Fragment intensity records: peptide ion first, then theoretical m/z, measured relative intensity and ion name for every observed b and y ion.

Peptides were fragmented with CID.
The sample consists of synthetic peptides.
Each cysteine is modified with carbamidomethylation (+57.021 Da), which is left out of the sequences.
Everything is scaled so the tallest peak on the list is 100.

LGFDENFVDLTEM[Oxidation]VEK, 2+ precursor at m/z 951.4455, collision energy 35
<peaks>
#1 276.16 : 1 y2
#2 375.22 : 4 y3
#3 433.21 : 8 b4
#4 522.26 : 11 y4
#5 562.25 : 5 b5
#6 613.80 : 5 y10(2+)
#7 651.30 : 19 y5
#8 676.29 : 8 b6
#9 735.35 : 2 y12(2+)
#10 752.35 : 47 y6
#11 792.86 : 3 y13(2+)
#12 823.36 : 12 b7
#13 865.43 : 31 y7
#14 866.39 : 20 y14(2+)
#15 894.90 : 4 y15(2+)
#16 922.43 : 22 b8
#17 980.46 : 100 y8
#18 1037.46 : 16 b9
#19 1079.53 : 74 y9
#20 1150.54 : 10 b10
#21 1226.60 : 34 y10
#22 1251.59 : 6 b11
#23 1340.64 : 27 y11
#24 1380.63 : 5 b12
#25 1469.68 : 12 y12
#26 1527.67 : 3 b13
#27 1584.71 : 7 y13
#28 1626.74 : 4 b14
#29 1755.78 : 6 b15
</peaks>

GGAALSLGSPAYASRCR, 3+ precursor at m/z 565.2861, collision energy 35
<peaks>
#1 175.12 : 1 y1
#2 186.09 : 2 b3
#3 257.12 : 9 b4
#4 325.16 : 7 y5(2+)
#5 335.15 : 2 y2
#6 370.21 : 20 b5
#7 406.70 : 3 y6(2+)
#8 442.21 : 2 y7(2+)
#9 457.24 : 7 b6
#10 490.74 : 11 y8(2+)
#11 491.25 : 4 y3
#12 534.26 : 24 y9(2+)
#13 619.31 : 36 y11(2+)
#14 627.35 : 7 b8
#15 649.32 : 2 y5
#16 662.82 : 100 y12(2+)
#17 714.38 : 1 b9
#18 719.37 : 33 y13(2+)
#19 754.89 : 43 y14(2+)
#20 790.40 : 2 y15(2+)
#21 883.42 : 2 y7
</peaks>

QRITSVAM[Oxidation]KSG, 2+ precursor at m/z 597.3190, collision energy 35
<peaks>
#1 285.17 : 3 b2
#2 291.17 : 10 y3
#3 378.72 : 3 b7(2+)
#4 398.25 : 5 b3
#5 398.70 : 2 y8(2+)
#6 438.20 : 11 y4
#7 452.24 : 7 b8(2+)
#8 455.24 : 3 y9(2+)
#9 499.30 : 15 b4
#10 509.24 : 25 y5
#11 516.29 : 33 b9(2+)
#12 533.29 : 13 y10(2+)
#13 559.80 : 100 b10(2+)
#14 586.33 : 7 b5
#15 608.31 : 2 y6
#16 685.40 : 38 b6
#17 695.34 : 5 y7
#18 756.44 : 38 b7
#19 796.39 : 3 y8
#20 903.47 : 67 b8
#21 909.47 : 3 y9
#22 1031.57 : 5 b9
</peaks>

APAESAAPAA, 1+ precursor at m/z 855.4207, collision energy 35
<peaks>
#1 258.14 : 2 y3
#2 329.18 : 2 y4
#3 369.18 : 5 b4
#4 456.21 : 8 b5
#5 527.25 : 27 b6
#6 598.28 : 100 b7
#7 616.29 : 2 y7
#8 695.34 : 5 b8
#9 766.37 : 19 b9
</peaks>